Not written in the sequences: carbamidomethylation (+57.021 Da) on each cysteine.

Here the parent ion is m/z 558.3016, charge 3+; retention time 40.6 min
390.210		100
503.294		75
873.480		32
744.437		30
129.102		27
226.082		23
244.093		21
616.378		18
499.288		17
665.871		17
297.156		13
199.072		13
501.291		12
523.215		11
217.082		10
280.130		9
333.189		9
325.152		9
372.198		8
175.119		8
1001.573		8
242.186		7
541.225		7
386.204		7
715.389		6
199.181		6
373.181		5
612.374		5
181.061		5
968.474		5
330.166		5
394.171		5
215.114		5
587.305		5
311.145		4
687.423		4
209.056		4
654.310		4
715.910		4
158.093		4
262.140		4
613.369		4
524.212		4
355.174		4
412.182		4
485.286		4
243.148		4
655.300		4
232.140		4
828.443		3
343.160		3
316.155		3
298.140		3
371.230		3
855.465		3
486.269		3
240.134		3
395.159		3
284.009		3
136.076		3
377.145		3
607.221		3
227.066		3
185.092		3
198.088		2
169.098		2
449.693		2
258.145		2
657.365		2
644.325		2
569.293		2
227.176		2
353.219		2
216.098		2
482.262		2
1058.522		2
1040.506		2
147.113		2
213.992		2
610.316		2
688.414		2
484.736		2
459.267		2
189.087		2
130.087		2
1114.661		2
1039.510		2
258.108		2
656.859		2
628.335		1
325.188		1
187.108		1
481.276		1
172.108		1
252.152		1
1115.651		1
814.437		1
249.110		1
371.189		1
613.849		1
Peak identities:
158.093,y1-NH3
169.098,internal VS-H2O
175.119,y1
187.108,internal VS
189.087,internal SE-CO
199.072,internal SE-H2O
199.181,internal IL-CO
215.114,y2-NH3
216.098,a2
217.082,internal SE
226.082,b2-H2O
227.066,b2-NH3
227.176,internal IL
232.140,y2
240.134,internal KE-H2O
242.186,internal LK
243.148,y5-H2O^2
244.093,b2
252.152,y5^2
258.108,internal EGA
258.145,internal KE
325.152,b3-H2O
330.166,internal SEL
333.189,y3
343.160,b3
353.219,internal ELK-H2O
371.230,internal ELK
372.198,y4-H2O
373.181,y4-NH3
386.204,internal KEGA
390.210,y4
412.182,b4-H2O
484.736,b9-H2O^2
485.286,y5-H2O
486.269,y5-NH3
501.291,y10^2
503.294,y5
541.225,b5-H2O
616.378,y6
654.310,b6-H2O
655.300,b6-NH3
656.859,y13-H2O^2
657.365,y13-H2O^2+i
665.871,y13^2
744.437,y8
855.465,y9-H2O
873.480,y9
968.474,b9-H2O
1001.573,y10
1039.510,b10-H2O
1040.506,b10-H2O+i
1114.661,y11
Sequence: ENVSELKEGAILGTGR - 99%
Molecular formula: C70H121N21O26
Precursor error: +2.3 ppm
Organism: Homo sapiens

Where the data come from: The sample analysed here came from Homo sapiens. Fragmentation technique: HCD.